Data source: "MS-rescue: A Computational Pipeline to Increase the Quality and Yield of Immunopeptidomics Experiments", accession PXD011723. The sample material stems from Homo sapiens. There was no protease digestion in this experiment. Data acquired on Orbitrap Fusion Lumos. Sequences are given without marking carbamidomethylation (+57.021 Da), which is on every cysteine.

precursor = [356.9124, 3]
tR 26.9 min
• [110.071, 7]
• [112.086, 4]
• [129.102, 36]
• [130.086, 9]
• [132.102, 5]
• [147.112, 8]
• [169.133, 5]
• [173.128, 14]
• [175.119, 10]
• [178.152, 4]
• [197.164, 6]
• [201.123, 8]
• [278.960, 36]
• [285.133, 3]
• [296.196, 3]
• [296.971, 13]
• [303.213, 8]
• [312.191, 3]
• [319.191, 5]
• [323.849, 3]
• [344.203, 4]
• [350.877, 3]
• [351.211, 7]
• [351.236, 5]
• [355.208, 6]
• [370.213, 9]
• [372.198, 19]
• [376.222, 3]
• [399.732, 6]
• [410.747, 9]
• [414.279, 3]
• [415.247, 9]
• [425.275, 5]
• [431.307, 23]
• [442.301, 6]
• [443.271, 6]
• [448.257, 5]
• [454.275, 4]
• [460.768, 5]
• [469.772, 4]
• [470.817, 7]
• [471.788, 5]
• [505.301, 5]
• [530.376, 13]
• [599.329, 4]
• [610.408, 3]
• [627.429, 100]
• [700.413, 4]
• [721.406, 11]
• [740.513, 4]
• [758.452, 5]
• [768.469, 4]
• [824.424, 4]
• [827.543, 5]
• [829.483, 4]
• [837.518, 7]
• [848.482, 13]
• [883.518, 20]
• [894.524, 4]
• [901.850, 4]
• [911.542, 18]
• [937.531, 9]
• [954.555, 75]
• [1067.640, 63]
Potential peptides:
  KLSIPVKKR [confident, 99%]
Modifications: none; Calculated mass: 1067.7179 Da; Precursor error: -2.4 ppm; Matched intensity: 28%; Cleavages seen: 8 of 8; Organism: Homo sapiens; Measured neutral mass: 1067.715 Da
What each peak is:
R-NH3 immonium: 112.086
y1: 175.119
y2: 303.213
b3-NH3: 312.191
p-NH3+++: 351.236
y7++: 414.279
b4-NH3: 425.275
y3: 431.307
b4: 442.301
y8++: 470.817
y4: 530.376
y5-NH3: 610.408
y5: 627.429
y6: 740.513
y7: 827.543